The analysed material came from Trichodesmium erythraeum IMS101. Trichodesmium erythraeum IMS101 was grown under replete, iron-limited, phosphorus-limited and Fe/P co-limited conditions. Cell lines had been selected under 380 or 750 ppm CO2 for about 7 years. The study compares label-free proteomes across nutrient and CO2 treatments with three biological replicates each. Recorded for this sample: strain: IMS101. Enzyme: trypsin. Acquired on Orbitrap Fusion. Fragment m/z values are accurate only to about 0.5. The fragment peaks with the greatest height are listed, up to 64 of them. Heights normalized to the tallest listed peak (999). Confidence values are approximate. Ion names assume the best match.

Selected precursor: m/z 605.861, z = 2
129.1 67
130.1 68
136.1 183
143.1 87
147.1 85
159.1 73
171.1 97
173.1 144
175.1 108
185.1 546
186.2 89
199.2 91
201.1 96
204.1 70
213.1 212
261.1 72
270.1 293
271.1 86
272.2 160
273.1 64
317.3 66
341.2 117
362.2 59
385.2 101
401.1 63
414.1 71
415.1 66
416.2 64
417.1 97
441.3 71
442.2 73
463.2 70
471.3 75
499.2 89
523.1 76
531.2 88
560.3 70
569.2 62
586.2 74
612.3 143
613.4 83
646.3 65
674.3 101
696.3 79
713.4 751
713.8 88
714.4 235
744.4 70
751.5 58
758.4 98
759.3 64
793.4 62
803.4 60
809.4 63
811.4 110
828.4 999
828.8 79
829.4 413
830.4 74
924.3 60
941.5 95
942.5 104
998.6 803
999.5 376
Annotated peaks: [(272.2, "y2"), (713.4, "b7"), (185.1, "b2-H2O"), (175.1, "y1 or a2"), (385.2, "y3 or b4-NH3")]
Leading candidate: TTAQLTPLIPR
Match confidence: 0.90
Other contenders: none found
Formula: C54H95N15O16
Theoretical neutral mass: 1209.7081 Da
Share of listed intensity explained: 18%
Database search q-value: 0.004
Observed mass: 1209.707 Da